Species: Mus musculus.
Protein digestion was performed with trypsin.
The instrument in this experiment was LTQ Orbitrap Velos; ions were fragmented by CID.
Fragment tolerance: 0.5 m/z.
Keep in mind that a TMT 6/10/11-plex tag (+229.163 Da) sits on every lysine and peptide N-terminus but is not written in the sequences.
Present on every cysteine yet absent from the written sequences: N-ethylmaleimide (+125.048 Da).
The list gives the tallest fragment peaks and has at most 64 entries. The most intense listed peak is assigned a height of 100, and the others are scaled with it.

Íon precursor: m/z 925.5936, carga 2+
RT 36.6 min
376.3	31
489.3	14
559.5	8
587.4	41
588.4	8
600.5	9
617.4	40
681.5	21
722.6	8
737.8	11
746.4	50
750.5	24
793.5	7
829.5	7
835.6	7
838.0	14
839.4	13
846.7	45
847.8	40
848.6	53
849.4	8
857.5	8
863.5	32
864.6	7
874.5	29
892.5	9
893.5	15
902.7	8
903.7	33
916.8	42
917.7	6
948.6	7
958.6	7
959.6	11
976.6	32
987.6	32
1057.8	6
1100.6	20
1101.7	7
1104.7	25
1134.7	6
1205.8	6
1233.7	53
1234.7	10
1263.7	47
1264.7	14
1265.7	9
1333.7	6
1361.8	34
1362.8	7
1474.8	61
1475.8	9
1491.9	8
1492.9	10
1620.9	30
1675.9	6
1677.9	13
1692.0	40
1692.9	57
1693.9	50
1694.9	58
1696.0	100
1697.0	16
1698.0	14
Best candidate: KYLLQEQLK (99%)
Elemental formula: C78[13C]12H151N16[15N]3O21
Error: +4.4 ppm
Intensity explained: 53%
Bond coverage: 8 of 8
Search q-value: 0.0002
Species: Mus musculus
Neutral mass: 1849.173 Da
Order not shown by the fragments: none
Marked peaks: 376.3 is y(1); 489.3 is y(2); 559.5 is a(1); 587.4 is b(1); 588.4 is b(1)+i; 617.4 is y(3); 681.5 is b(7)^2; 722.6 is a(2); 737.8 is b(8)^2; 746.4 is y(4); 750.5 is b(2); 835.6 is a(3); 857.5 is y(5)-NH3; 863.5 is b(3); 864.6 is b(3)+i; 874.5 is y(5); 916.8 is p-H2O^2; 948.6 is a(4); 958.6 is b(4)-H2O; 959.6 is b(4)-NH3; 976.6 is b(4); 987.6 is y(6); 1100.6 is y(7); 1101.7 is y(7)+i; 1104.7 is b(5); 1205.8 is a(6); 1233.7 is b(6); 1234.7 is b(6)+i; 1263.7 is y(8); 1264.7 is y(8)+i; 1333.7 is a(7); 1361.8 is b(7); 1362.8 is b(7)+i; 1474.8 is b(8); 1475.8 is b(8)+i